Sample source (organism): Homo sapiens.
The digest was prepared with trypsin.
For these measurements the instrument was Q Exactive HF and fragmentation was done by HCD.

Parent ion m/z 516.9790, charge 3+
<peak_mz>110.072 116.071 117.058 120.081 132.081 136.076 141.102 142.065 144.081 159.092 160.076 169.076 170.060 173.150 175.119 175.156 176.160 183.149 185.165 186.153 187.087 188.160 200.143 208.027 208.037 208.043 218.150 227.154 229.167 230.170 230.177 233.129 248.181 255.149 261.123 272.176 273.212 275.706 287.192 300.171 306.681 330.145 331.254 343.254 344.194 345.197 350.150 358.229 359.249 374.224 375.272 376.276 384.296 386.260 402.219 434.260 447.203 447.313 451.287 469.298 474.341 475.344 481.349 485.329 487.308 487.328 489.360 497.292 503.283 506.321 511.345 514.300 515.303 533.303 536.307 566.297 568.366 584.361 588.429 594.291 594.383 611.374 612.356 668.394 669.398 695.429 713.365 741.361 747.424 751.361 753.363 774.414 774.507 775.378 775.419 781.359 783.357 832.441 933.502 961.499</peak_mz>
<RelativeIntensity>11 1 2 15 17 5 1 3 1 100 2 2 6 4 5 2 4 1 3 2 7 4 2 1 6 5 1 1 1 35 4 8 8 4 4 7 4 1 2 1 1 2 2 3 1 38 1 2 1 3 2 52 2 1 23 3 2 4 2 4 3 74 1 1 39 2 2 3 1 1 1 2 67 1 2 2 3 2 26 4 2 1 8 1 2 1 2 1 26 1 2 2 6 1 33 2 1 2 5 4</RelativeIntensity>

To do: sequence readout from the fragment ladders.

Precursor m/z 516.9790, charge 3+, neutral mass 1547.915 Da.

y-ion series, C-terminus onward, starting at 19.018 (water plus a proton):
y1 376.276: +357.258 = K(+229.16)
y2 475.344: +99.068 = V
y3 588.429: +113.085 = L/I
y4 774.507: +186.078 = W
The gap from the last y ion to the whole peptide (MH+) is 774.42, which corresponds to residues not identified by this step

b-ion ladder, read starting at the N-terminus, from a single proton (1.007):
b1 345.197: +344.190 = possibly D, after taking off the terminal +229.16
b2 402.219: +57.022 = G
b3 515.303: +113.084 = L/I
b4 612.356: +97.053 = P
b5 775.419: +163.063 = Y
b6 961.499: +186.080 = W
Mass difference, last b ion to MH+ minus H2O: 569.41 = residues not identified by this step

Putting the steps together: <gap 344.190>GLPYWLVK[TMT6plex]. This is not a full sequence. I and L are not distinguished.

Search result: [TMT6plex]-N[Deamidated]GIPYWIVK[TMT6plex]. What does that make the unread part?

[TMT6plex]-N[Deamidated] weighs 344.190, for the gap of 344.190.
Whole peptide: calculated 1547.912 Da, measured 1547.915.

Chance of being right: 99%
Annotated peaks:
- 376.276: y1
- 475.344: y2
- 588.429: y3
- 774.507: y4
- 345.197: b1
- 402.219: b2
- 515.303: b3
- 612.356: b4
- 775.419: b5
- 961.499: b6
- 359.249: y1-17
- 497.292: b3-18
- 374.224: a2
- 487.308: a3
- 584.361: a4
- 747.424: a5
- 933.502: a6
- 233.129: internal PY-28
- 261.123: internal PY
- 272.176: internal WI-28
- 300.171: internal WI
- 350.150: internal YW
- 447.203: internal PYW
- 136.076: Imm-Y
- 159.092: Imm-W
- 230.170: tag ion